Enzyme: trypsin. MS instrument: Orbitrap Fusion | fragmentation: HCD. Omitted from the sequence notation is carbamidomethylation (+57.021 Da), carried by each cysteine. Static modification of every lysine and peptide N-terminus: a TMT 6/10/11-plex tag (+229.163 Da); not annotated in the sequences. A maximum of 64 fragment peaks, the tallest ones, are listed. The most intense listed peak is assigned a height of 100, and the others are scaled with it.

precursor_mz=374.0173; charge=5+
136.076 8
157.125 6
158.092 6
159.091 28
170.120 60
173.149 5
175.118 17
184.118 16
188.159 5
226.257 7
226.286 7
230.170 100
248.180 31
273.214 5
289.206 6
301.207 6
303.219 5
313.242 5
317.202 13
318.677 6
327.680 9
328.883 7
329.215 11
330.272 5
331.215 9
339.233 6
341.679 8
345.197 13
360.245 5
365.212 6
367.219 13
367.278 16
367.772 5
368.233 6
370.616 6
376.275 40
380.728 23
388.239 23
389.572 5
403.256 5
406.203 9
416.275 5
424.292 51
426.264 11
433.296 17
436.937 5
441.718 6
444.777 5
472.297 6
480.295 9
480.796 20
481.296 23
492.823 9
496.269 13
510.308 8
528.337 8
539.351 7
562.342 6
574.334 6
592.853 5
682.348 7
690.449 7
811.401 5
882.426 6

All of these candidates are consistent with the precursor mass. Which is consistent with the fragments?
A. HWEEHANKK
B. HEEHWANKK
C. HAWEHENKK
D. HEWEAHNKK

D

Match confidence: secure
Labelled peaks: 376.28 = y1 +K; 424.29 = y3^2 +NK; 492.82 = y4^2 +H; 328.88 = y4^3; 528.34 = y5^2 +A; 592.85 = y6^2 +E; 184.12 = b1^2 +H; 496.27 = b2 +E; 682.35 = b3 +W; 341.68 = b3^2; 811.40 = b4 +E; 406.20 = b4^2; 882.43 = b5 +A; 441.72 = b5^2; 339.23 = a1; 370.62 = precursor-NH3^5; 159.09 = imm. W; 230.17 = whole tag